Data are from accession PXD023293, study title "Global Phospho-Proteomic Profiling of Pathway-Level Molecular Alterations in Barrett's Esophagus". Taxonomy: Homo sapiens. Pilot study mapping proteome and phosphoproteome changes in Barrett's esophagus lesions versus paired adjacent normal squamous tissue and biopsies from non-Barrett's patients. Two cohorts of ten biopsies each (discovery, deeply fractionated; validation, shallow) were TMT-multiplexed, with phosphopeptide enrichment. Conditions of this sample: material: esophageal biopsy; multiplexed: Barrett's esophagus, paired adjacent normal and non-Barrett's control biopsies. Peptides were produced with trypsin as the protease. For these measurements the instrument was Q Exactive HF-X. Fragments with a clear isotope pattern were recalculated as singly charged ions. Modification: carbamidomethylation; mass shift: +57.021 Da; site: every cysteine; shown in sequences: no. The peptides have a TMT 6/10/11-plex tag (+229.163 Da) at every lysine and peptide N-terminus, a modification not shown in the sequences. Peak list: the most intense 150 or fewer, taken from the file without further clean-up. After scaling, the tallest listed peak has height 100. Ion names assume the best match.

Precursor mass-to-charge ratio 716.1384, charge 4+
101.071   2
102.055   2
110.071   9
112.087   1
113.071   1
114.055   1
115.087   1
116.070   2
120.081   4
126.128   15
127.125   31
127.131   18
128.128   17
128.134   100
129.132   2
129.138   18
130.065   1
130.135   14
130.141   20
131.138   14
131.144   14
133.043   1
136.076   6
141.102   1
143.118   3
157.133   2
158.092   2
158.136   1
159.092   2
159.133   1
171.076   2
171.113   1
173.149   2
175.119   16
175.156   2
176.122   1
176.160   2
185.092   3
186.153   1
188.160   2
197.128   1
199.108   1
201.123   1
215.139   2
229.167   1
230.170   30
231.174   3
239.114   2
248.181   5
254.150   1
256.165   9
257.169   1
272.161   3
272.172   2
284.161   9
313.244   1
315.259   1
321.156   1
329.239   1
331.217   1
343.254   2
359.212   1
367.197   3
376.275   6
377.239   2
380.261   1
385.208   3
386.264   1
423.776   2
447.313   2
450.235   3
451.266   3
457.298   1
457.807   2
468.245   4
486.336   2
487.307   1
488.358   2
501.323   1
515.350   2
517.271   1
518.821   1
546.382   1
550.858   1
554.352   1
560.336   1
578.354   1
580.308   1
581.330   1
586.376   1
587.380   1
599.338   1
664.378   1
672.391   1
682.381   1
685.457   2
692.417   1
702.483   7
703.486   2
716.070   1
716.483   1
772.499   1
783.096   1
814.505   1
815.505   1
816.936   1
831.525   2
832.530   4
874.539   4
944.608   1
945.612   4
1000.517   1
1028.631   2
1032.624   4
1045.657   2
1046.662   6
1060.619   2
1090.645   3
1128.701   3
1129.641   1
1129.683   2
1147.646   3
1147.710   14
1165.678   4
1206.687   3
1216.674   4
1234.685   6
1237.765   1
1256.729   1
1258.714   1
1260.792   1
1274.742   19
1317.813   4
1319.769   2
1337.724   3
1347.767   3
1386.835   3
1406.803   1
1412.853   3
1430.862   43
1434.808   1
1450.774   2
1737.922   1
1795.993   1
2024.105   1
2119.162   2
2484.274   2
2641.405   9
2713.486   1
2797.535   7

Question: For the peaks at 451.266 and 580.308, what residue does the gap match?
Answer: The gap is 129.042, which matches glutamate (E), residue mass 129.043.

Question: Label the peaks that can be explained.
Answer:
mz,ion
128.134,reporter ion
127.125,reporter ion
230.170,tag ion
130.141,reporter ion
129.138,reporter ion
127.131,reporter ion
128.128,reporter ion
175.119,y1
126.128,reporter ion
130.135,reporter ion
131.144,reporter ion
131.138,reporter ion
136.076,imm Y
1234.685,b7
1032.624,a5
874.539,b4
1216.674,b7-H2O
1165.678,y7
1147.646,b6
451.266,y3
231.174,tag ion isotope
1347.767,b8
1206.687,a7
1060.619,b5
129.132,reporter ion
159.092,imm W
2119.162,b13-CH4SO
1450.774,y10-CH4SO
158.092,y1-NH3
102.055,imm E
1319.769,a8
359.212,b1
176.122,y1 isotope
331.217,a1
112.087,imm R-NH3
1434.808,b9
321.156,y2-NH3
1737.922,y13-CH4SO
518.821,y6++
1406.803,a9
1129.641,b6-H2O
580.308,y4

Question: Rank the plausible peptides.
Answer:
* EKASWSSLSM[Oxidation]DEKVELYR - confident, 99%

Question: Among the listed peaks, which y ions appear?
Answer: y1, y3, y4, y6 and y7.